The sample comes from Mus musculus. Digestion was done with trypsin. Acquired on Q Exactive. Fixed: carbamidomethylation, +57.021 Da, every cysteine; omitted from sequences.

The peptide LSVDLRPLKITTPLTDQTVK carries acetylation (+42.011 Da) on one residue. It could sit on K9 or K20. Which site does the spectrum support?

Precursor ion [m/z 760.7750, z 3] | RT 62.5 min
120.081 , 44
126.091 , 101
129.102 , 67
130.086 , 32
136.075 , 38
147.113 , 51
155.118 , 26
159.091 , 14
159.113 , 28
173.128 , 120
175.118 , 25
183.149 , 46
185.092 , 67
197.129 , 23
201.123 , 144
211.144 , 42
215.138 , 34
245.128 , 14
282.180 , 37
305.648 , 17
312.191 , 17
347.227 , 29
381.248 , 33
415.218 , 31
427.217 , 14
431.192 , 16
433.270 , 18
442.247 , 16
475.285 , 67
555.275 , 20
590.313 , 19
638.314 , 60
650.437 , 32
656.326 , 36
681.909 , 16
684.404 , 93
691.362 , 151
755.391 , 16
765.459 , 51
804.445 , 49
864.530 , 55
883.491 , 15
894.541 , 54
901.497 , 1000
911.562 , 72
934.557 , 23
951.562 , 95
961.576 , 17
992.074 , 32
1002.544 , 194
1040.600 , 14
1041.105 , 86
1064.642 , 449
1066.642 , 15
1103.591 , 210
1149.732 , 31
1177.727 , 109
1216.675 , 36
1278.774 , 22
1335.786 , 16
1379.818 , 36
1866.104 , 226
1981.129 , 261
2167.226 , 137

The residue carrying it is K9: LSVDLRPLK[+42.0106]ITTPLTDQTVK. The signal assigned to y8 at 901.497, b9 at 1064.642 and y10 at 1103.591 is compatible with K9 and not with K20.

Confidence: 99%
Ion assignments:
m/z 147.113: y1
m/z 347.227: y3
m/z 475.285: y4
m/z 590.313: y5
m/z 691.362: y6
m/z 804.445: y7
m/z 901.497: y8
m/z 1002.544: y9
m/z 1103.591: y10
m/z 1216.675: y11
m/z 1866.104: y16
m/z 1981.129: y17
m/z 1040.600: y18++
m/z 2167.226: y19
m/z 201.123: b2
m/z 415.218: b4
m/z 684.404: b6
m/z 894.541: b8
m/z 1064.642: b9
m/z 1177.727: b10
m/z 1278.774: b11
m/z 1379.818: b12
m/z 129.102: y1-H2O
m/z 130.086: y1-NH3
m/z 883.491: y8-H2O
m/z 442.247: y8-H2O++
m/z 282.180: b3-H2O
m/z 173.128: a2
m/z 1149.732: a10
m/z 183.149: internal-PL-CO
m/z 197.129: internal-IT-H2O
m/z 211.144: internal-PL
m/z 215.138: internal-IT
m/z 312.191: internal-TPL
m/z 381.248: internal-PLK[+42.0106]
m/z 427.217: internal-PLTD
m/z 555.275: internal-PLTDQ
m/z 656.326: internal-PLTDQT
m/z 126.091: imm. K(ac)-NH3